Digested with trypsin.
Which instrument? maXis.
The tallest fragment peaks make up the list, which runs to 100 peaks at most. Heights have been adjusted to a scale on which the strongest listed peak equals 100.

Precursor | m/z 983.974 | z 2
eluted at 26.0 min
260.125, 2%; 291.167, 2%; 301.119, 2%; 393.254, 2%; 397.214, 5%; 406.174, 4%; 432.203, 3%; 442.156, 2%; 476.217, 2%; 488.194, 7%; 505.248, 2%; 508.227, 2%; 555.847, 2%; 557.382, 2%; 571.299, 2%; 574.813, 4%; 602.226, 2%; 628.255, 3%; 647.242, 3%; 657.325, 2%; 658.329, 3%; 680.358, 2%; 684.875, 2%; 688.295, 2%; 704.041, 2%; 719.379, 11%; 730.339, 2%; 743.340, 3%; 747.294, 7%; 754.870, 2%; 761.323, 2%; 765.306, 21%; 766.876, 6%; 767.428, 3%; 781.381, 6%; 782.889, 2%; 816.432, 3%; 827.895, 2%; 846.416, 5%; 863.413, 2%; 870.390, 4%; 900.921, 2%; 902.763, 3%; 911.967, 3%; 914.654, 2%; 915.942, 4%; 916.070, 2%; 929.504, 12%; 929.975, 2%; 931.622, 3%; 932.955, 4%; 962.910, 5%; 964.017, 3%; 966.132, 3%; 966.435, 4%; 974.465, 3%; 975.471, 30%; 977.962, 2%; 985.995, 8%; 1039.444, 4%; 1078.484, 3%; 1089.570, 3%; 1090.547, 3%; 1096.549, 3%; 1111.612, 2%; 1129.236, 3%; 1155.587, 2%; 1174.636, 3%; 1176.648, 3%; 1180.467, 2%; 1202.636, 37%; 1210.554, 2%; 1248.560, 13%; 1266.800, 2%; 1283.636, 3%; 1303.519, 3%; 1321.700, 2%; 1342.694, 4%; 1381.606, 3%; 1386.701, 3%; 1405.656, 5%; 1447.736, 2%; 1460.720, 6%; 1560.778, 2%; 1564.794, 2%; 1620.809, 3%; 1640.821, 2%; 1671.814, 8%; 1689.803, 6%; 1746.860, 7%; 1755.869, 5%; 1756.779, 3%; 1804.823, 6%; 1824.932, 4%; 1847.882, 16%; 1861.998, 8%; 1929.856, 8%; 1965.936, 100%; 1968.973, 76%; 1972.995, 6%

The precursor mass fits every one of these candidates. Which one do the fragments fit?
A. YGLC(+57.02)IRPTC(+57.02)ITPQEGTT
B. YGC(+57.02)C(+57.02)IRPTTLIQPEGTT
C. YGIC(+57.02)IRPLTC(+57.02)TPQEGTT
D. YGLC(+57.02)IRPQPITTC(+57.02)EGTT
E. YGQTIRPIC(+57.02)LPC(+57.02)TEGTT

E, namely YGQTIRPIC(+57.02)LPC(+57.02)TEGTT. b and y ions with a match: 5 for A, 4 for B, 4 for C, 4 for D and 12 for E.

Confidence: secure
Annotated peaks:
  1202.636 b10
  975.471 precursor-NH3²⁺
  765.306 y7
  1847.882 b16
  1248.560 y11
  929.504 b8
  719.379 b6
  1671.814 b14-H2O
  747.294 y7-H2O
  1746.860 b15
  1689.803 b14
  915.942 b16-NH3²⁺
  816.432 b7
  1174.636 a10
  1089.570 b9
  1560.778 b13
  508.227 y5
  260.125 y3-H2O